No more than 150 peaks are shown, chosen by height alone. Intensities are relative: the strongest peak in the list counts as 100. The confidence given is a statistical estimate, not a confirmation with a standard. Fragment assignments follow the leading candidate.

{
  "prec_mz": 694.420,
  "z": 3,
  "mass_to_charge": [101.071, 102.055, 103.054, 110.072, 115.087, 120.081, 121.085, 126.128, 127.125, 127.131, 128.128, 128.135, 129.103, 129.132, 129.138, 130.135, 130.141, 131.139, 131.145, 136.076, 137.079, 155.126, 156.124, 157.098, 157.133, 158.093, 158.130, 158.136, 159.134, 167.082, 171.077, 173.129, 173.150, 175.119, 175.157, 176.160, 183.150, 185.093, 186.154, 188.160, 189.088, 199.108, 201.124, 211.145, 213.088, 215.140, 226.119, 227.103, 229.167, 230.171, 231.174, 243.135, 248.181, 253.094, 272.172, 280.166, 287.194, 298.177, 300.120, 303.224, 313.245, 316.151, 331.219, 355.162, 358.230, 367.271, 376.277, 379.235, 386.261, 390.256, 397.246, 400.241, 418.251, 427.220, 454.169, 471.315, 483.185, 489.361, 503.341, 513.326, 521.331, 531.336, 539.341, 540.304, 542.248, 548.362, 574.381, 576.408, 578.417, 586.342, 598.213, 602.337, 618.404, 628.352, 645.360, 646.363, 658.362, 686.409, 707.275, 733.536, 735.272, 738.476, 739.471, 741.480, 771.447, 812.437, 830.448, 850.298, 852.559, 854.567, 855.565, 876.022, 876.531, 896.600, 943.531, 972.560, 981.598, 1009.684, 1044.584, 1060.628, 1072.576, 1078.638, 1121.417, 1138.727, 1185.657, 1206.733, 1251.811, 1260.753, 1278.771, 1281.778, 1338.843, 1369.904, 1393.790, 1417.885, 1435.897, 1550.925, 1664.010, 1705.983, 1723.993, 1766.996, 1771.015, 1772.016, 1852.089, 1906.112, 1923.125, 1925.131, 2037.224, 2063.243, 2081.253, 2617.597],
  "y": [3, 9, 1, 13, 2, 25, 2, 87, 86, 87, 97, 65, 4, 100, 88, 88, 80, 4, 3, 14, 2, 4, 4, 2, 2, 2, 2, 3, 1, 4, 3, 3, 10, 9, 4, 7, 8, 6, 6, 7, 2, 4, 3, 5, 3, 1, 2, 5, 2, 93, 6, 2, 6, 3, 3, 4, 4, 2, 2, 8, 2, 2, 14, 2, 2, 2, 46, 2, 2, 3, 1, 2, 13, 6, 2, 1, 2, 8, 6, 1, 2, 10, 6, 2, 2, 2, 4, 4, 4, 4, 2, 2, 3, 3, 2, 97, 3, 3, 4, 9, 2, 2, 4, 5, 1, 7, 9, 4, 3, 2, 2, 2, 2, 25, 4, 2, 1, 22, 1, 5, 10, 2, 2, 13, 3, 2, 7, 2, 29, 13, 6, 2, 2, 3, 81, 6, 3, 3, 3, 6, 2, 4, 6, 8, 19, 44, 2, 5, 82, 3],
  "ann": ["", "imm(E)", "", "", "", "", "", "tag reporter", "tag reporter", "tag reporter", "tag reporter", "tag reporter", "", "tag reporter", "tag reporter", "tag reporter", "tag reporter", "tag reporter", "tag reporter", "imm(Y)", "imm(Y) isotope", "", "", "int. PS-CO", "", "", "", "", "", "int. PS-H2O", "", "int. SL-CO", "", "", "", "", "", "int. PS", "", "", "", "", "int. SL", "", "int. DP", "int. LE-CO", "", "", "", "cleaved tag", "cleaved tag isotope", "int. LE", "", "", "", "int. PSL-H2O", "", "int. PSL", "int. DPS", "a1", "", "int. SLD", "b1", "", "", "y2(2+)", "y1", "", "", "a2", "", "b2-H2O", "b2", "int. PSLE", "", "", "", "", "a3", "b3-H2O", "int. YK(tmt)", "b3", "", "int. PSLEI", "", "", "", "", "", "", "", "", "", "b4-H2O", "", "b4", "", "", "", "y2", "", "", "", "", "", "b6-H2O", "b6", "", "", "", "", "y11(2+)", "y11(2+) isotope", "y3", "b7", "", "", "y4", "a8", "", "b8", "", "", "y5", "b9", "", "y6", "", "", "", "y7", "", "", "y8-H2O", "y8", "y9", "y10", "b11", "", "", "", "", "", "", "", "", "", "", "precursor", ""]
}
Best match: (tmt)-TSLDPSLEIYK(tmt)K(tmt), probability 0.99
PTMs: a TMT 6/10/11-plex tag on the N-terminus, a TMT 6/10/11-plex tag on K11 and a TMT 6/10/11-plex tag on K12
Calculated monoisotopic mass: 2080.2388 Da
Organism: Homo sapiens
Order taken from the database: none

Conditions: Source species: Homo sapiens. Sample conditions: strain: iPSC line with NKX2-1 GFP and SFTPC tdTomato reporters; material: iPSC-derived alveolar epithelial type 2 cells; genotype: doxycycline-inducible KRAS G12D in AAVS1; extract: whole proteome; tmt mix: doxycycline vs vehicle. The proteins were cleaved with trypsin. The instrument was Q Exactive HF-X. Processing: isotope clusters collapsed and converted to charge 1; other peaks left as measured.